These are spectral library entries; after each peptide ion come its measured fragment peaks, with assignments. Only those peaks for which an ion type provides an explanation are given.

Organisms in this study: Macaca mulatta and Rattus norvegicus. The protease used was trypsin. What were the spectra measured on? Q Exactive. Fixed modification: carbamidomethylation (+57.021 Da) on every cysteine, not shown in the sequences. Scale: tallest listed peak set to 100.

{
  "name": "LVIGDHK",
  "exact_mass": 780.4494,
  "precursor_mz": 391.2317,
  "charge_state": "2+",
  "mz_values": [86.097, 185.164, 72.081, 569.302, 284.170, 110.071, 213.159, 129.102, 84.081, 147.112, 551.291, 456.217, 266.159, 130.085, 423.197, 438.209, 668.365, 88.039, 399.198, 310.111],
  "intensity_values": [100, 70, 41, 32, 25, 21, 19, 18, 16, 12, 11, 10, 10, 9, 8, 3, 3, 2, 2, 2],
  "label": ["immonium L/I", "a2", "immonium V", "y5", "y2", "immonium H", "b2", "y1-H2O", "immonium K-NH3", "y1", "y5-H2O", "y4", "y2-H2O", "y1-NH3", "internal-IGDH", "y4-H2O", "y6", "immonium D", "y3", "internal-GDH"]
}
How sure: 0.99

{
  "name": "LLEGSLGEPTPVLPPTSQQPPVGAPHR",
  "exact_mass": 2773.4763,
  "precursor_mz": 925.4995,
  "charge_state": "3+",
  "mz_values": [1468.762, 734.884, 830.460, 639.307, 415.734, 1371.712, 199.180, 409.230, 395.228, 733.408, 508.312, 799.416, 310.211, 227.175, 197.128, 537.289, 958.518, 781.409, 1581.850, 1306.726, 482.260, 997.516, 511.248, 889.488, 726.374, 1777.971, 300.154, 1173.619, 1193.642, 979.507, 1451.753, 1086.580, 296.159, 500.272, 1274.655, 595.344, 791.429, 1175.624, 199.107, 387.188, 278.149, 988.544, 1288.715, 243.133, 413.238, 771.419, 356.216, 813.438, 1450.745, 472.273, 383.190, 605.361, 941.495, 670.373, 274.102, 256.092, 542.258],
  "intensity_values": [100, 91, 87, 25, 25, 24, 19, 16, 15, 14, 14, 13, 13, 13, 11, 11, 11, 10, 9, 8, 8, 8, 8, 8, 8, 8, 7, 7, 7, 7, 7, 7, 6, 6, 5, 5, 5, 5, 5, 5, 5, 5, 4, 4, 4, 3, 3, 3, 3, 3, 3, 3, 3, 3, 3, 3, 2],
  "label": ["y14", "y14 2+", "y8", "internal-PPTSQQ", "y8 2+", "y13", "a2", "y3", "b4-H2O", "y7", "internal-PTPVL", "b8", "internal-PVL", "b2", "internal-PV", "y5", "y9", "b8-H2O", "y15", "b13", "b5-H2O", "b10", "internal-PPTSQ", "y17 2+", "y14-NH3 2+", "y17", "internal-LEG", "y11", "b12", "b10-H2O", "y14-NH3", "y10", "internal-PTP", "b5", "y12", "b6-H2O", "y15 2+", "b12-H2O", "internal-PT", "internal-LEGS", "internal-PTP-H2O", "y19 2+", "b13-H2O", "internal-LE", "b4", "a8", "b3", "y8-NH3", "y14-H2O", "a5", "internal-PPTS", "internal-PTPVLP", "y9-NH3", "b7", "internal-EGS", "internal-EGS-H2O", "internal-PTSQQ"]
}
How sure: 0.99

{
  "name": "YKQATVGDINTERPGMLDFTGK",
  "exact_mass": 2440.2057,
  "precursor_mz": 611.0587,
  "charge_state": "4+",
  "mz_values": [733.356, 863.424, 204.134, 452.249, 676.336, 724.848, 305.181, 201.123, 574.296, 292.164, 592.307, 965.474, 875.924, 789.897, 724.347, 567.278, 420.223, 680.357, 173.128, 186.123, 691.374, 626.312, 272.124, 845.412, 625.809, 491.260, 283.139, 432.214, 501.241, 781.388, 667.328, 673.366, 337.186, 200.102, 228.133, 301.149, 434.240, 561.290, 1121.563, 925.459, 229.117, 674.355, 216.097, 514.234, 249.120, 429.245, 373.169, 287.653],
  "intensity_values": [100, 74, 60, 54, 51, 45, 42, 31, 26, 26, 26, 25, 25, 23, 21, 20, 15, 14, 14, 14, 14, 13, 13, 13, 12, 11, 11, 10, 10, 9, 9, 9, 5, 5, 5, 5, 5, 5, 5, 4, 4, 4, 4, 3, 3, 3, 3, 3],
  "label": ["y13 2+", "b8", "y2", "y4", "y12 2+", "y13-NH3 2+", "y3", "internal-TV", "b5-H2O", "b2", "b5", "y9", "y16 2+", "y14 2+", "y13-H2O 2+", "y5", "b3", "y6", "internal-TV-CO", "y2-H2O", "b6", "y11 2+ isotope", "internal-VGD", "b8-H2O", "y11 2+", "b4", "internal-QAT-H2O", "b8 2+", "internal-NTER", "y14-NH3 2+", "y12-H2O 2+", "b6-H2O", "b6-H2O 2+", "internal-QA", "internal-IN", "internal-QAT", "y4-H2O", "y10 2+", "y10", "y17 2+", "internal-DI", "b6-NH3", "internal-NT", "internal-PGMLD", "internal-FT", "internal-KQAT", "internal-TVGD", "b5-H2O 2+"]
}
How sure: 0.99

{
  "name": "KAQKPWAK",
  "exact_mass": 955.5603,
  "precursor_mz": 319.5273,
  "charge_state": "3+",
  "mz_values": [84.081, 201.122, 129.102, 147.112, 70.066, 130.086, 501.279, 183.114, 414.739, 629.377, 251.146, 218.150, 404.227, 355.174, 84.045, 311.170, 370.707, 200.139, 101.107, 370.214, 397.217, 159.091, 101.071, 483.266, 406.226, 328.196, 313.849],
  "intensity_values": [100, 59, 51, 29, 17, 16, 12, 7, 6, 6, 5, 5, 5, 4, 4, 3, 3, 3, 2, 2, 2, 1, 1, 1, 1, 1, 1],
  "label": ["immonium K-NH3", "y2-NH3", "y1-H2O", "y1", "immonium P", "y1-NH3", "y4", "b2-NH3", "y7 2+", "y5", "y4 2+", "y2", "y3", "internal-PWA", "immonium Q-NH3", "b3-NH3", "y6-NH3 2+", "b2", "a1", "b6 2+", "b7-NH3 2+", "immonium W", "immonium Q", "y4-H2O", "y7-NH3 2+", "b3", "prec-NH3 3+"]
}
How sure: 0.99